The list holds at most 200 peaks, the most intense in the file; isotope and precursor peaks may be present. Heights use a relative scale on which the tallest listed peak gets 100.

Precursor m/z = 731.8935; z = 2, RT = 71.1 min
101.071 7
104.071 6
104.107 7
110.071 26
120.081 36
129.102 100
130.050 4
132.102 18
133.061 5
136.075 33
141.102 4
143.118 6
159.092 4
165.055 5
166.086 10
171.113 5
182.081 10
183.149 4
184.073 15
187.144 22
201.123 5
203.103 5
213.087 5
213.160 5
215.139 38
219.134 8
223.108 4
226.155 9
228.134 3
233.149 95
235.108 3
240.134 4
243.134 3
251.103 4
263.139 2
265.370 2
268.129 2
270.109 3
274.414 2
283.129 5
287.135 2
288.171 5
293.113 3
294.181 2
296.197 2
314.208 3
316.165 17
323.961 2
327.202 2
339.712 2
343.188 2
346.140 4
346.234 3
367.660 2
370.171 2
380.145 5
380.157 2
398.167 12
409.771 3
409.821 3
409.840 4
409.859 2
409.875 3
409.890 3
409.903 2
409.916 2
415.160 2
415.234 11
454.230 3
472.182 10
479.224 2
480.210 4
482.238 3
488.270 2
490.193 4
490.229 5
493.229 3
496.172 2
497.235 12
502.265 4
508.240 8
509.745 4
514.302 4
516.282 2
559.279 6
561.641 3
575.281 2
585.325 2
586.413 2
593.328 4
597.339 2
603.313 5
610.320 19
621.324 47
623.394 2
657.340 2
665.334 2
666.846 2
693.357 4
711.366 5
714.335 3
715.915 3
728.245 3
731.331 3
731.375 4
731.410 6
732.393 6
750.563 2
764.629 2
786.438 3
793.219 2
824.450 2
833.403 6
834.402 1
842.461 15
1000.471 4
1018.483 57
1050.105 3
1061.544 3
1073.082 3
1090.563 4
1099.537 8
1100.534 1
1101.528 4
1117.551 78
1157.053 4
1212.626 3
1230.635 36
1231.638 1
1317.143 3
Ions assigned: 233.149 (y2), 1117.551 (b10), 1018.483 (b9), 621.324 (b5), 215.139 (y2-H2O), 1230.635 (b11), 136.075 (imm. Y), 610.320 (internal PDGQVI), 132.102 (y1), 842.461 (y8), 497.235 (internal PDGQV), 398.167 (internal PDGQ), 1099.537 (b10-H2O), 508.240 (b4), 101.071 (imm. Q), 559.279 (b10^2), 833.403 (b7), 213.087 (internal PD), 603.313 (b5-H2O), 490.229 (b4-H2O), 213.160 (internal VI), 380.145 (internal SYE), 251.103 (internal SY), 509.745 (b9^2), 223.108 (internal SY-CO), 1000.471 (b9-H2O), 593.328 (a5), 293.113 (internal YE), 493.229 (internal SYEL), 243.134 (internal EL), 228.134 (internal QV), 346.234 (y3), 1212.626 (b11-H2O), 314.208 (internal VIT), 270.109 (internal PDG), 657.340 (b12-H2O^2), 824.450 (y8-H2O), 296.197 (internal VIT-H2O), 834.402 (b7 M+1), 1231.638 (b11 M+1), 1100.534 (b10-H2O M+1)
Interpretation: KSYELPDGQVITI
Estimated confidence: 0.99
Could also be: nothing close
Calculated mass: 1461.7715 Da; Matched intensity: 52%; Backbone bonds with an ion: 7 of 12; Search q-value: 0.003; Neutral mass: 1461.772 Da; Order not shown by the fragments: K1-E4, P6-D7, G8-Q9

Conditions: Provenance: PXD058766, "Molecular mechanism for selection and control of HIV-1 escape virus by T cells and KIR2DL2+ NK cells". Organisms in this study: Homo sapiens and Human immunodeficiency virus 1. Sample conditions: strain: CD4.221-C*12:02; material: B lymphoblastoid cells; treatment: HIV-1 NL4-3 PolV472A infection; genotype: virus Pol V472A mutant; time: 3 days post infection; extract: HLA class I peptides (W6/32 immunoprecipitation); fraction: even fraction pool. Enzyme: none (no digestion step). Recorded on Q Exactive HF.